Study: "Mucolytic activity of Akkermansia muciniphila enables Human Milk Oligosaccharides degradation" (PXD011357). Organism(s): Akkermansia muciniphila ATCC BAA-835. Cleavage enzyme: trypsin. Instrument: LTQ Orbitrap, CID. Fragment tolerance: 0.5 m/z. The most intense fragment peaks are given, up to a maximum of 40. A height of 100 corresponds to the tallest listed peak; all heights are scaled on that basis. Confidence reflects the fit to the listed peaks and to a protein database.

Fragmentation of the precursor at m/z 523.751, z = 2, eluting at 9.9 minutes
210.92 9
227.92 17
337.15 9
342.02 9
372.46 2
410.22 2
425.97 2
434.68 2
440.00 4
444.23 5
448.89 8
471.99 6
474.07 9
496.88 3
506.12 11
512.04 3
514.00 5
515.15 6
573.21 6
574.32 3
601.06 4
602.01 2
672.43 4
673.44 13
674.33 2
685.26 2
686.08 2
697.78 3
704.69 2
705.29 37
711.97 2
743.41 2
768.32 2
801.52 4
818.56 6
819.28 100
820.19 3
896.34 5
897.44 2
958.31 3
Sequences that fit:
#1 VQNPDGTMGK, 90%
Mods: none | Molecular formula: C42H71N13O16S | Monoisotopic mass: 1045.4862 Da | Bond coverage: 3 of 9 | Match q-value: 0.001 | Source protein: NADH dehydrogenase (Quinone) (Amuc_1612, B2ULY8) | Residues: 314-323 | Taxon: Akkermansia muciniphila
Fragment annotation:
210.92,b2-NH3
227.92,b2
342.02,b3
410.22,y8 2+
474.07,y9 2+
705.29,y7
819.28,y8
820.19,y8 isotope